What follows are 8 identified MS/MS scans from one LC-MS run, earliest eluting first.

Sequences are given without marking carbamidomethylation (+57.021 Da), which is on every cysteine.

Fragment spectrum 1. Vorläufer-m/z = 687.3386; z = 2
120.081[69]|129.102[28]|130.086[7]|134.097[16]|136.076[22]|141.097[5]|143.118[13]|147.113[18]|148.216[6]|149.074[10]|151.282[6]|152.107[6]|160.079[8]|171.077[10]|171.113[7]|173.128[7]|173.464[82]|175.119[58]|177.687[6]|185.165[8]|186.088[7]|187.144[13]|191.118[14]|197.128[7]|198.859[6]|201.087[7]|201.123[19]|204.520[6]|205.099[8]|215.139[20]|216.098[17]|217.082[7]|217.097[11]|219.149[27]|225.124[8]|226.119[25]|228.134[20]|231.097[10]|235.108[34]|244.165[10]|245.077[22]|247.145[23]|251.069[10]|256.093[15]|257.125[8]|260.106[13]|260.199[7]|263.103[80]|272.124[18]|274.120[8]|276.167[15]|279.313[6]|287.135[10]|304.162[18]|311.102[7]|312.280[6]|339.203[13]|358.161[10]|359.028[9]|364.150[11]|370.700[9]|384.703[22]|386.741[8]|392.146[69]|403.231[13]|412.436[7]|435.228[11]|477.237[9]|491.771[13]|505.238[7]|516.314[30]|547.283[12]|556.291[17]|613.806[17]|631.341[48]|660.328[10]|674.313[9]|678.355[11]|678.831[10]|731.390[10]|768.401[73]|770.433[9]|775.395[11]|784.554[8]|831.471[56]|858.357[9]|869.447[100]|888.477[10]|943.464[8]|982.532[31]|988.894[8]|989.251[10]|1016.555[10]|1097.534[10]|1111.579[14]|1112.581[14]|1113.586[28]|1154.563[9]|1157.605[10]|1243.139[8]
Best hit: FDELTHDLVER
Confidence: very high
Alternative assignments: nothing close
PTMs: none | Monoisotopic mass: 1372.6623 Da | Error: +0.3 ppm | Cleavages seen: 10 of 10
Annotated peaks: immonium F = 120.08, y1 = 175.12, LT-CO internal = 187.14, LT-H2O internal = 197.13, LT internal = 215.14, DE-CO internal = 217.08, a2 = 235.11, DE internal = 245.08, b2 = 263.10, y2-NH3 = 287.14, y2 = 304.16, DEL internal = 358.16, a3 = 364.15, y6²⁺ = 384.70, b3 = 392.15, y3 = 403.23, y7²⁺ = 435.23, y8²⁺ = 491.77, y4 = 516.31, y9-H2O²⁺ = 547.28, y9²⁺ = 556.29, y10²⁺ = 613.81, y5 = 631.34, p-NH3²⁺ = 678.83, y6 = 768.40, b7 = 858.36, y7 = 869.45, y8 = 982.53, y9 = 1111.58, y9 13C = 1112.58

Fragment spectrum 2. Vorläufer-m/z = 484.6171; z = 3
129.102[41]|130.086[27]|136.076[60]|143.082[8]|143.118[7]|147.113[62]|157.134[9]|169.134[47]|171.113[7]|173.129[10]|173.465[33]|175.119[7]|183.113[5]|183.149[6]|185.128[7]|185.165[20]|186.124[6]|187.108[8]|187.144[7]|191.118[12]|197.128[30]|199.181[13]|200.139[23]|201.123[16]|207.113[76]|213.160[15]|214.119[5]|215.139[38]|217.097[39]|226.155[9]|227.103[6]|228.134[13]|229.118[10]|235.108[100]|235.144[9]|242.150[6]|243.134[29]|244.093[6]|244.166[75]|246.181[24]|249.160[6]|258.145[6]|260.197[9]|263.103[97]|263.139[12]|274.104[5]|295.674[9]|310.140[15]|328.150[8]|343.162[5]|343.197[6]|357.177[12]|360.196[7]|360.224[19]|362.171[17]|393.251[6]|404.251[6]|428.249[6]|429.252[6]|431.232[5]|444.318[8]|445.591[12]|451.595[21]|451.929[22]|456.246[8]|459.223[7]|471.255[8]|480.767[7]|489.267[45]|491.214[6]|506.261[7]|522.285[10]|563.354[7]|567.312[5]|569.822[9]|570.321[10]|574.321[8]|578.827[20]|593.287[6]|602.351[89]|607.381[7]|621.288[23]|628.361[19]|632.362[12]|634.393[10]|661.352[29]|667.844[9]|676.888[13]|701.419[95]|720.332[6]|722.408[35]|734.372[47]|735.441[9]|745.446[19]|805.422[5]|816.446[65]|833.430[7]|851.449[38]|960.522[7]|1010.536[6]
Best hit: VPVLNGHTAAVFVK
Confidence: very high
Alternative assignments: nothing close
PTMs: none | Monoisotopic mass: 1450.8296 Da | Error: -0.1 ppm | Cleavages seen: 11 of 13
Annotated peaks: y1-H2O = 129.10, y1-NH3 = 130.09, y1 = 147.11, a2 = 169.13, b2 = 197.13, y2 = 246.18, y3 = 393.25, y13³⁺ = 451.60, y13³⁺ 13C = 451.93, b10²⁺ = 480.77, y10²⁺ = 522.29, y5 = 563.35, y11-H2O²⁺ = 569.82, y11-H2O²⁺ 13C = 570.32, y11²⁺ = 578.83, y12²⁺ = 628.36, y6 = 634.39, y13²⁺ = 676.89, y7 = 735.44, b10 = 960.52

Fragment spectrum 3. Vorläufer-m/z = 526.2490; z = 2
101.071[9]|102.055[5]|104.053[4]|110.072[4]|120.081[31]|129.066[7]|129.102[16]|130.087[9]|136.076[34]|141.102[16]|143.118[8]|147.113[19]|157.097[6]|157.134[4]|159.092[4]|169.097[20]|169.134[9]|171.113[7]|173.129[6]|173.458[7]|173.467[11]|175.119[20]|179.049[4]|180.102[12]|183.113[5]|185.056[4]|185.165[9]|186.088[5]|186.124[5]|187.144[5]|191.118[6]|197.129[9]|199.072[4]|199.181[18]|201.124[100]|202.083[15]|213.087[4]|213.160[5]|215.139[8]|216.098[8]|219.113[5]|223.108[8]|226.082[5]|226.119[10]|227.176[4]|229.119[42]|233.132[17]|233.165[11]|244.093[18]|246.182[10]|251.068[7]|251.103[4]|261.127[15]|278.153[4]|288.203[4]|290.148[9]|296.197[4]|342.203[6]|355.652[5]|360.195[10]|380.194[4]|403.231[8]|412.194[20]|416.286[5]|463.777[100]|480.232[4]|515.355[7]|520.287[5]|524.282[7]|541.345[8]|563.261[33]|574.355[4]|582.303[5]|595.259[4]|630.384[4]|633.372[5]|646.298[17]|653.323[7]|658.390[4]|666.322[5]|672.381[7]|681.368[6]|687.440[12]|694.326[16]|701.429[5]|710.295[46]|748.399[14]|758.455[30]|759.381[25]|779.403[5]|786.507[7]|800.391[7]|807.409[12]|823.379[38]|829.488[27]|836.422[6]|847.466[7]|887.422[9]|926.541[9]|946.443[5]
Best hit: DIIM(+15.99)CLDR
Confidence: very high
Alternative assignments: nothing close
PTMs: oxidation on M4 | Monoisotopic mass: 1050.4838 Da | Error: -0.3 ppm | Cleavages seen: 6 of 7
Annotated peaks: immonium M = 104.05, y1 = 175.12, a2 = 201.12, b2 = 229.12, y2 = 290.15, b3 = 342.20, y5²⁺ = 355.65, y6-CH4SO²⁺ = 380.19, y3 = 403.23, y6²⁺ = 412.19, y4 = 563.26, y5-CH4SO = 646.30, y5 = 710.30, y6-CH4SO = 759.38, y6 = 823.38

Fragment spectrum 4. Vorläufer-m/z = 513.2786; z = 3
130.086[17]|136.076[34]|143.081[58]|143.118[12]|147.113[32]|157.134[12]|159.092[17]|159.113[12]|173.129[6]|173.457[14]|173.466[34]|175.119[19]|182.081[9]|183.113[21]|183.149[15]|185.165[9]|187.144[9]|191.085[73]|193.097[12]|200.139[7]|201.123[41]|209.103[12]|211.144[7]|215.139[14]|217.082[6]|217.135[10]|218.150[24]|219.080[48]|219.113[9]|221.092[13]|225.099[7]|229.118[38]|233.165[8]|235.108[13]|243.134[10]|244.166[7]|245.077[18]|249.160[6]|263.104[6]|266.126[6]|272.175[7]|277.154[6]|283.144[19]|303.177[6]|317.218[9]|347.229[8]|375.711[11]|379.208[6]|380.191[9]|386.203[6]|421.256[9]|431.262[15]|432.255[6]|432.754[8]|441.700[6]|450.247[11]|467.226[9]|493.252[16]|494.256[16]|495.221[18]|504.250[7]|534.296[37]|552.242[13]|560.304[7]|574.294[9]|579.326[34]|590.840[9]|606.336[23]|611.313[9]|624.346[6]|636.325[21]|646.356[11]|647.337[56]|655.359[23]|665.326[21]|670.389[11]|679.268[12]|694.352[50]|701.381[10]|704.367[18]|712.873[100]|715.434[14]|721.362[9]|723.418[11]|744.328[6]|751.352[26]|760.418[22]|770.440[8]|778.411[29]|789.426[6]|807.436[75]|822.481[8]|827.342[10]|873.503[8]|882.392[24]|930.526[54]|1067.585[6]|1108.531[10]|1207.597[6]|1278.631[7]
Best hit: LDELHGLLSENVAK
Confidence: very high
Alternative assignments: nothing close
PTMs: none | Monoisotopic mass: 1536.8148 Da | Error: -0.5 ppm | Cleavages seen: 13 of 13
Annotated peaks: y1-NH3 = 130.09, y1 = 147.11, y3²⁺ = 159.11, y2-H2O = 200.14, a2 = 201.12, y2 = 218.15, b2 = 229.12, y3 = 317.22, ELH internal = 380.19, LHGL internal = 421.26, y4 = 431.26, DELH internal = 495.22, y10²⁺ = 534.30, y5 = 560.30, y11²⁺ = 590.84, b11²⁺ = 611.31, y12-H2O²⁺ = 646.36, y6 = 647.34, y12²⁺ = 655.36, b6 = 665.33, y13²⁺ = 712.87, y7 = 760.42, b7 = 778.41, y8 = 873.50, y9 = 930.53, y10 = 1067.59

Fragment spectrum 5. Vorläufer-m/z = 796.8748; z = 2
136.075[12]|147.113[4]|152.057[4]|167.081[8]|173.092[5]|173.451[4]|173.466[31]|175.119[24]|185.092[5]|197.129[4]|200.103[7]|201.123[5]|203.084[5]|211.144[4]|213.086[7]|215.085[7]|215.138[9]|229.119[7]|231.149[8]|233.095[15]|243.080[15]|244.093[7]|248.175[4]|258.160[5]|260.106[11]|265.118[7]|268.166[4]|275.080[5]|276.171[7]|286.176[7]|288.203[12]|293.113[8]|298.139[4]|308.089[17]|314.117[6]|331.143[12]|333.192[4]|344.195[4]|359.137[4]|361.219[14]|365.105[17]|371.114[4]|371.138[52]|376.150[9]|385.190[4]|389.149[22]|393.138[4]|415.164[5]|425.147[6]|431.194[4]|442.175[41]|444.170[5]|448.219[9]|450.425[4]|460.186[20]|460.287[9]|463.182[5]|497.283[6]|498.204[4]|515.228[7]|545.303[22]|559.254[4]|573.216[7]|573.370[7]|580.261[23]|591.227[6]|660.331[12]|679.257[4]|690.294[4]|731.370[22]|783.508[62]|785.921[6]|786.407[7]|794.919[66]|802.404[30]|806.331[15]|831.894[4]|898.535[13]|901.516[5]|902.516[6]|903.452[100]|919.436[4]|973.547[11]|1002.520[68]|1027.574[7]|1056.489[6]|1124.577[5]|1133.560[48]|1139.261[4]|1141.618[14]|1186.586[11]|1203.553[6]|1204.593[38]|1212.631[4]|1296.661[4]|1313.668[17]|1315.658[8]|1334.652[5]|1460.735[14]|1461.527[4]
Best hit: EMQAMVTAADQELR
Confidence: very high
Alternative assignments: nothing close
PTMs: none | Monoisotopic mass: 1591.7334 Da | Error: +1.0 ppm | Cleavages seen: 10 of 13
Annotated peaks: TA internal = 173.09, y1 = 175.12, QA internal = 200.10, VT internal = 201.12, AM internal = 203.08, a2 = 233.10, b2-H2O = 243.08, DQ internal = 244.09, MQ internal = 260.11, y2 = 288.20, MQA internal = 331.14, b3-H2O = 371.14, b3 = 389.15, b4-H2O = 442.18, ADQE internal = 444.17, b4 = 460.19, y4 = 545.30, b5-H2O = 573.22, b5 = 591.23, y5 = 660.33, b6 = 690.29, y6 = 731.37, y7 = 802.40, y8 = 903.45, y9 = 1002.52, y10 = 1133.56, y11-H2O = 1186.59, y11 = 1204.59

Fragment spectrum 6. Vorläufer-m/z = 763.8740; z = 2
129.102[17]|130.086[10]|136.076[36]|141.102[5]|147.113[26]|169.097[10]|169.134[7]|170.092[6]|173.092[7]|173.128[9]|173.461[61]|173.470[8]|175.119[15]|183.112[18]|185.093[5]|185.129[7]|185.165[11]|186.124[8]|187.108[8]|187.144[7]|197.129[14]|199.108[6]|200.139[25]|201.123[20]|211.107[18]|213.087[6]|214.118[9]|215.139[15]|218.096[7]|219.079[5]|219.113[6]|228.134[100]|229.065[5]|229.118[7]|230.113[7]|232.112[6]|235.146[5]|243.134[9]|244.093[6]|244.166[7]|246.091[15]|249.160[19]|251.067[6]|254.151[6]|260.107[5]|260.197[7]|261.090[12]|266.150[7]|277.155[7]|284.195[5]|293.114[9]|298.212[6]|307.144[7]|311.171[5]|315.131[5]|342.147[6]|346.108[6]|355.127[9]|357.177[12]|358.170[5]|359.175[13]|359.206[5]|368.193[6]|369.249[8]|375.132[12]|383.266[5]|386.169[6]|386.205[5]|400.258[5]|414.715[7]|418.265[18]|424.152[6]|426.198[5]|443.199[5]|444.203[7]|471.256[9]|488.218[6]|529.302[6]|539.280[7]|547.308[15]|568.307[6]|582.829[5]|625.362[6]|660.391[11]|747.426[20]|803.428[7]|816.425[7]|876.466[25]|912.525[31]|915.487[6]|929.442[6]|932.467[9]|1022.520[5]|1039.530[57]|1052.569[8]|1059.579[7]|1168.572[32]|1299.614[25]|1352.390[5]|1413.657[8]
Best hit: INMEYESIEGTIK
Confidence: very high
Alternative assignments: nothing close
PTMs: none | Monoisotopic mass: 1525.7334 Da | Error: +0.0 ppm | Cleavages seen: 11 of 12
Annotated peaks: y1-H2O = 129.10, y1-NH3 = 130.09, immonium Y = 136.08, y1 = 147.11, SI-CO internal = 173.13, SI-H2O internal = 183.11, TI-CO internal = 187.14, TI-H2O internal = 197.13, a2 = 200.14, SI internal = 201.12, b2-NH3 = 211.11, TI internal = 215.14, NM-CO internal = 218.10, b2 = 228.13, IE internal = 243.13, NM internal = 246.09, y2 = 260.20, ME internal = 261.09, EY internal = 293.11, b3-NH3 = 342.15, b3 = 359.18, NME internal = 375.13, y4-H2O = 400.26, y4 = 418.27, MEY internal = 424.15, b4 = 488.22, y5-H2O = 529.30, y5 = 547.31, y6 = 660.39, y7 = 747.43, y8 = 876.47, y9 = 1039.53, y10 = 1168.57, y11 = 1299.61, y12 = 1413.66

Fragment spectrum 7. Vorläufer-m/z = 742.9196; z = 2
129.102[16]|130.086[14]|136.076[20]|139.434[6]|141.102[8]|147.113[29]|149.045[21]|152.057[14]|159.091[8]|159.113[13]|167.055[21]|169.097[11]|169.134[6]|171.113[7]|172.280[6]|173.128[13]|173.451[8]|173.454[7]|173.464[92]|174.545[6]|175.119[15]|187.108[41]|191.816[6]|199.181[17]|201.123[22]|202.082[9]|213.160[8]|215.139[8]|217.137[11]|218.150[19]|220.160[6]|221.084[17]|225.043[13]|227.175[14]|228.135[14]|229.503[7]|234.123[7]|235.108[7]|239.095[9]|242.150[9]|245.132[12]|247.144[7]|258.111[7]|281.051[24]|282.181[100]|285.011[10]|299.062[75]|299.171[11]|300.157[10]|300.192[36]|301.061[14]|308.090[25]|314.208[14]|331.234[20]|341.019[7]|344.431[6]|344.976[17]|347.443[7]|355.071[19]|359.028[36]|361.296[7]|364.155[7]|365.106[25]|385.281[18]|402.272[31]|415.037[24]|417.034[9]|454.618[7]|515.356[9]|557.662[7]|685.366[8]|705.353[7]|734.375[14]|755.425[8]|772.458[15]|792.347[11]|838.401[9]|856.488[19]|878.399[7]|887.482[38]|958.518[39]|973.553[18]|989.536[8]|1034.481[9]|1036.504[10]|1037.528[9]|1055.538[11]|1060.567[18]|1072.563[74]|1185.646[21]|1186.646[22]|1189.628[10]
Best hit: VSLLNADQEIALAK
Confidence: very high
Alternative assignments: nothing close
PTMs: none | Monoisotopic mass: 1483.8246 Da | Error: +0.0 ppm | Cleavages seen: 11 of 13
Annotated peaks: y1-H2O = 129.10, y1-NH3 = 130.09, y1 = 147.11, a2 = 159.11, b2-H2O = 169.10, b2 = 187.11, y2-NH3 = 201.12, y2 = 218.15, b3-H2O = 282.18, LNA internal = 299.17, b3 = 300.19, y3-NH3 = 314.21, y3 = 331.23, y4 = 402.27, y5 = 515.36, y7-NH3 = 755.43, y7 = 772.46, y8 = 887.48, y9 = 958.52, y10-NH3 = 1055.54, y10 = 1072.56, y11 = 1185.65, y11 13C = 1186.65

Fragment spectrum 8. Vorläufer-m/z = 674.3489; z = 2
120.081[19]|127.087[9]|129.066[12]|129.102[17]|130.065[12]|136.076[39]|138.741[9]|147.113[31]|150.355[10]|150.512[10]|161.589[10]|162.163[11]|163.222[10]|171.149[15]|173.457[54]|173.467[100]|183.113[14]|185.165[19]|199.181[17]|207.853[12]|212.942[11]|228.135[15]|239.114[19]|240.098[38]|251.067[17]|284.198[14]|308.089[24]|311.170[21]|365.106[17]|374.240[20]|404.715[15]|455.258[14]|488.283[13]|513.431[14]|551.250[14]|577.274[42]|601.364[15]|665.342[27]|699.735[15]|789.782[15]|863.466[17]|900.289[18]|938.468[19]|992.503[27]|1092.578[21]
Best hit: QQVEDFLNNLK
Confidence: very high
Alternative assignments: nothing close
PTMs: none | Monoisotopic mass: 1346.6830 Da | Error: +0.2 ppm | Cleavages seen: 6 of 10
Annotated peaks: immonium F = 120.08, y1-H2O = 129.10, y1 = 147.11, b2-H2O = 239.11, b2-NH3 = 240.10, y3 = 374.24, LNNL internal = 455.26, y4 = 488.28, y5 = 601.36, p-H2O²⁺ = 665.34, y7 = 863.47, y8 = 992.50

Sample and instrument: Mouse cecal microbial communities were incubated anaerobically in diluted medium with inulin, either unlabeled or uniformly 13C-labeled, to trace substrate assimilation into proteins by proteomic stable isotope probing. Samples were taken over a 24-hour time course (0–24 h) with biological replicates and analysed by label-free metaproteomics. Protein cleavage by trypsin. MS instrument: Orbitrap Fusion | fragmentation: HCD.